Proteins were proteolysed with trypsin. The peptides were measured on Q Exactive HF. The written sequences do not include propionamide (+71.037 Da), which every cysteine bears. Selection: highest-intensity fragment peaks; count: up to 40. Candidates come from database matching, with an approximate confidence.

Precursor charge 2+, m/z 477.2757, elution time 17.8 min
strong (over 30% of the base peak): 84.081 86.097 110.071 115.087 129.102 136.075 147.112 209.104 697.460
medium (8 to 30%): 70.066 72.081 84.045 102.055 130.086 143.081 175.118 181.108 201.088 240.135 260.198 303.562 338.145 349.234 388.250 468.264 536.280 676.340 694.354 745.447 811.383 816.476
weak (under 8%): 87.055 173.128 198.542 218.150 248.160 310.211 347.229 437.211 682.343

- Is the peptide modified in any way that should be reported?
  No, none to report.

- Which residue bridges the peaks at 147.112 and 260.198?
  The separation is 113.086, consistent with leucine or isoleucine (L/I) at residue mass 113.084.

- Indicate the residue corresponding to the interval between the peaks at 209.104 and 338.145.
  Here the gap is 129.041, a match for glutamate (E) with its residue mass of 129.043.

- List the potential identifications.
  HAEVVASIK, probability 99%

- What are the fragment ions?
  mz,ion
72.081,imm. V
84.045,imm. E-H2O
84.081,imm. K-NH3
86.097,imm. L/I
102.055,imm. E
110.071,imm. H
129.102,y1-H2O
130.086,y1-NH3
147.112,y1
181.108,a2
201.088,internal AE
209.104,b2
260.198,y2
338.145,b3
347.229,y3
437.211,b4
468.264,prec-H2O++
536.280,b5
676.340,b7-H2O
694.354,b7
745.447,y7
816.476,y8